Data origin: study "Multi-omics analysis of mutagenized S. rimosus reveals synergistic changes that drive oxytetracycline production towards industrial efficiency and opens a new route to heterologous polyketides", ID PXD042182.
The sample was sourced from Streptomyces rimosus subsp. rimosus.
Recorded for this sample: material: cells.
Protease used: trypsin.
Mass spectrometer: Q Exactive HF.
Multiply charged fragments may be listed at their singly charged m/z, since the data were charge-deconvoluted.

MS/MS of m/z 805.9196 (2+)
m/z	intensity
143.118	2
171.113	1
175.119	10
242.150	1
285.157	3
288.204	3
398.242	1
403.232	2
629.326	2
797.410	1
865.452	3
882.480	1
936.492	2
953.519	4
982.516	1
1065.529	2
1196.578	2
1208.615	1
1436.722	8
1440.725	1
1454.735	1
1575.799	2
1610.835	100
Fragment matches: 175.119 is y1 +R; 403.232 is y3 +LD; 629.326 is y5 +PE; 882.480 is y7 +PR; 953.519 is y8 +A; 1440.725 is y12; 171.113 is b2 +GI; 285.157 is b3 +N; 398.242 is b4 +L; 982.516 is b9; 1208.615 is b11 +PE; 1436.722 is b13 +LD; 865.452 is y7-NH3; 936.492 is y8-NH3; 1065.529 is y9-NH3; 1196.578 is y10-NH3; 143.118 is a2; 797.410 is precursor-NH3++; 1610.835 is precursor
Proposed sequence: GINLMEAPRPELDR
Certainty: 99%
Next best: none found
Modifications: none | Mass error: +0.0 ppm | Share of listed intensity explained: 96% | Backbone bonds with an ion: 8 of 13 | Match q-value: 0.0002 | Organism: Streptomyces rimosus | Neutral mass: 1609.825 Da | Order not fixed by the main ion series: G1-I2, M5-E6, P8-R9, P10-E11, L12-D13